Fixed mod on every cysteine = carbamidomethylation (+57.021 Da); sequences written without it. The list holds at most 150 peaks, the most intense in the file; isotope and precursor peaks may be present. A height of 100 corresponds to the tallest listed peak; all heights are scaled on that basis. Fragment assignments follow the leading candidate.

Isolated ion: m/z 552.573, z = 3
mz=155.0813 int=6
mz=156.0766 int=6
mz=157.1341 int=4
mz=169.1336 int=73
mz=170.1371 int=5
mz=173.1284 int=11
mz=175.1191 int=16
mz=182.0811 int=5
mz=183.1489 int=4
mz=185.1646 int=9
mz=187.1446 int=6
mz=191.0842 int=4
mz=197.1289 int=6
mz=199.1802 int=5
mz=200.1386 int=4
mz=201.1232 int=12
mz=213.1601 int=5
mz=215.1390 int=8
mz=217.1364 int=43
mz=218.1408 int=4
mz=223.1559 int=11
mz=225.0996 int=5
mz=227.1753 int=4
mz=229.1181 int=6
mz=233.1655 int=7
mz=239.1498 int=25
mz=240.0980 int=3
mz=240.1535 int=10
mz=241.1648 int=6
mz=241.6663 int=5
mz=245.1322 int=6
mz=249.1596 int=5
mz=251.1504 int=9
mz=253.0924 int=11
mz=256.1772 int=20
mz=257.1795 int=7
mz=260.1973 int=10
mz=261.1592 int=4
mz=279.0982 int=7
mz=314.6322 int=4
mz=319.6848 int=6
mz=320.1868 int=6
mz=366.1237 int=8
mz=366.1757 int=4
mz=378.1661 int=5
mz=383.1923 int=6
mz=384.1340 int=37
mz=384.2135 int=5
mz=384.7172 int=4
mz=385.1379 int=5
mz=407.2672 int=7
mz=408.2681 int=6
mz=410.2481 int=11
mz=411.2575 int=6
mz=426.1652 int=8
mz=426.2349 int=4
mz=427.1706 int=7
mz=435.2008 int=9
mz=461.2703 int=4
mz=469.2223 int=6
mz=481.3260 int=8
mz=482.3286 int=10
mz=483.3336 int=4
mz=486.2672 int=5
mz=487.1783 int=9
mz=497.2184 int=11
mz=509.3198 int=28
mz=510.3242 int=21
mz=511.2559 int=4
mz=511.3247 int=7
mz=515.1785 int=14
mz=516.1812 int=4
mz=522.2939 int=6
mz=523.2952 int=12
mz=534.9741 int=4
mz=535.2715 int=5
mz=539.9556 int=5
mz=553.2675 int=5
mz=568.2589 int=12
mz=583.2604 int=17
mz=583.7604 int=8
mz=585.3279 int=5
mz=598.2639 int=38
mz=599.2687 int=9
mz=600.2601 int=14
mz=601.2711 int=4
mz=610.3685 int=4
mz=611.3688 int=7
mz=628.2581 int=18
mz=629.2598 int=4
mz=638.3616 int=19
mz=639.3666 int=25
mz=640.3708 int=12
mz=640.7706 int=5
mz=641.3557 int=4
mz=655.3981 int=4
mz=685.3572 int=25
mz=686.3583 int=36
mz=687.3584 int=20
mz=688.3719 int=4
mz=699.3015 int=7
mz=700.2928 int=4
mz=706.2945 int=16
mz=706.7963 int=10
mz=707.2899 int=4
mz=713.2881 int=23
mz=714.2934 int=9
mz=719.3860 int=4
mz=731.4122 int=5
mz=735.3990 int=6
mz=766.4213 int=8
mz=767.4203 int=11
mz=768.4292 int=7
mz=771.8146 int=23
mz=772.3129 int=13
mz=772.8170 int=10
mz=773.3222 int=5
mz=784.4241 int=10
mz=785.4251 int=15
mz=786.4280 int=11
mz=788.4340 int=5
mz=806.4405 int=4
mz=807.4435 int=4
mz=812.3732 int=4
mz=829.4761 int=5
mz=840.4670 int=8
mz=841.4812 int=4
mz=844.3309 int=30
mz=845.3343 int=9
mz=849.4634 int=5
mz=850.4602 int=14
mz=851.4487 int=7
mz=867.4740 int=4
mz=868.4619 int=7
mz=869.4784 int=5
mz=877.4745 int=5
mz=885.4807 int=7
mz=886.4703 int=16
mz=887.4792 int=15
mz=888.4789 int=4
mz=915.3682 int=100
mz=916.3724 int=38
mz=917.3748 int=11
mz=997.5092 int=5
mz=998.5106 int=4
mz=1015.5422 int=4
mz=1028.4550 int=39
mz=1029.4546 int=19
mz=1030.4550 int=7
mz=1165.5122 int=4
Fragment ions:
y(7): 915.37
a(2): 217.14
y(8): 1028.46
y(7) isotope: 916.37
y(4): 598.26
MDH internal: 384.13
y(6): 844.33
y(12)++: 771.81
y(5): 713.29
y(8) isotope: 1029.45
b(5): 628.26
y(9)++: 583.26
y(1): 175.12
y(11)++: 706.29
a(5): 600.26
y(12)++ isotope: 772.31
MDHI internal: 497.22
y(7) 2nd isotope: 917.37
y(11)++ isotope: 706.80
y(12)++ 2nd isotope: 772.82
y(4) isotope: 599.27
y(3): 435.20
y(6) isotope: 845.33
y(5) isotope: 714.29
y(9)++ isotope: 583.76
y(8) 2nd isotope: 1030.46
b(2): 245.13
MDH internal isotope: 385.14
y(10)++: 640.77
y(12)++ 3rd isotope: 773.32
DHI internal: 366.18
b(7): 812.37
a(2) isotope: 218.14
b(5) isotope: 629.26
b(5)++: 314.63
y(9): 1165.51
First choice: LMMDHIAMDYMER
Confidence in the match: almost certain, 99%
PTMs: none; Backbone bonds with an ion: 11 of 12; Protein: ADP-L-glycero-D-manno-heptose-6-epimerase (rfaD, O66675); Location: 145-157; Neutral mass: 1654.697 Da

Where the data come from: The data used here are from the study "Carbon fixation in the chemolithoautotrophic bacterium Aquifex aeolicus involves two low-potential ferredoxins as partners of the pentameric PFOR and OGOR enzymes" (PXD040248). Source species: Aquifex aeolicus. Sample conditions: strain: VF5; material: cells; medium: SME mineral medium with thiosulfate under H2/CO2; time: late exponential phase; extract: total protein extract (5% SDS), S-Trap digestion. The protein sample was treated with trypsin for digestion. MS2 spectra: HCD, acquired on Q Exactive.